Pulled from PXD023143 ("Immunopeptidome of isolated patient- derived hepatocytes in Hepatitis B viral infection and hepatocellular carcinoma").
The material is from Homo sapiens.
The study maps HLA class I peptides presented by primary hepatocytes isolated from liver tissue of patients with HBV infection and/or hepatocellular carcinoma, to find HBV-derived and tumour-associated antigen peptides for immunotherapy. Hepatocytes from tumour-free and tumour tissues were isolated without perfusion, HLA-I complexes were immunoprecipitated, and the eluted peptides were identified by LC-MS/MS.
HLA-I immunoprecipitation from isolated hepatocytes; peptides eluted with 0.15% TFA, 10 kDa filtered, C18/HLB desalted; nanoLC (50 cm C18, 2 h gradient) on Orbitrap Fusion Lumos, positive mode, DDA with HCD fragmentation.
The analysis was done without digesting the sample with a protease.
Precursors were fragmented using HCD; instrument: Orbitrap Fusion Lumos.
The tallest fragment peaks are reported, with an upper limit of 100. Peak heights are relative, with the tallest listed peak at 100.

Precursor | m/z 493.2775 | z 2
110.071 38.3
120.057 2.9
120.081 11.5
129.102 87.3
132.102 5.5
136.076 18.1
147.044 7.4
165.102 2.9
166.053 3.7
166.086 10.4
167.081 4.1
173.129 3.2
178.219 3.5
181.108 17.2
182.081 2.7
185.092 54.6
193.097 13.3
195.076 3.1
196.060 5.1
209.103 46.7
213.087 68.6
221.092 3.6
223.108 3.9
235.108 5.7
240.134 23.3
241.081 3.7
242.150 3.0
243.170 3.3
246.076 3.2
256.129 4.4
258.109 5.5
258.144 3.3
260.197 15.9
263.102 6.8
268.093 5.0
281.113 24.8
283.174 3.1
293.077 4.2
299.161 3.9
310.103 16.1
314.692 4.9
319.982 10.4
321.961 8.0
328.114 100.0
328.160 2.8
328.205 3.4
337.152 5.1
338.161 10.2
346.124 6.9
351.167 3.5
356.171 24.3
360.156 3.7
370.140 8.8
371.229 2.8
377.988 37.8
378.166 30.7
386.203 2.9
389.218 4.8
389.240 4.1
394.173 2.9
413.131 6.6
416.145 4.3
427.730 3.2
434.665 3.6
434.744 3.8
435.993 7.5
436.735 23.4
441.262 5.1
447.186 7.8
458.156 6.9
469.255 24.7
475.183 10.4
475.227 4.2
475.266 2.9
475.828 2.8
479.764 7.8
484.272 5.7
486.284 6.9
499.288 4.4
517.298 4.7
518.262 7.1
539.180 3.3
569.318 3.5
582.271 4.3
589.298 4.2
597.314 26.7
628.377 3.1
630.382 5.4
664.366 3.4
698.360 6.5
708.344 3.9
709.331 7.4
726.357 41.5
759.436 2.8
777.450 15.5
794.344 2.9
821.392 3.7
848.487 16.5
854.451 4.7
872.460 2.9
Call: HAFIQEKI, probability 99%
Modifications: none
Calculated mass: 984.5393 Da
Error: +1.2 ppm
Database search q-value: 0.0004
Protein: Serine/threonine-protein kinase PRP4 homolog (PRP4K, Q13523)
Residues whose order the peaks leave open: none
Fragment annotation: immonium H (110.071) | immonium F (120.081) | y_1 (132.102) | a_2 (181.108) | b_2 (209.103) | y_2-NH3 (243.170) | y_2 (260.197) | b_5++ (299.161) | b_3-H2O (338.161) | b_3 (356.171) | y_3-H2O (371.229) | int(QEK) (386.203) | int(FIQ) (389.218) | y_3 (389.240) | b_7++ (427.730) | a_4 (441.262) | b_4 (469.255) | precursor-H2O++ (484.272) | y_4-H2O (499.288) | y_4 (517.298) | int(FIQE) (518.262) | a_5 (569.318) | b_5 (597.314) | y_5 (630.382) | a_6 (698.360) | b_6-H2O (708.344) | b_6-NH3 (709.331) | b_6 (726.357) | y_6-H2O (759.436) | y_6 (777.450) | y_7 (848.487) | b_7 (854.451)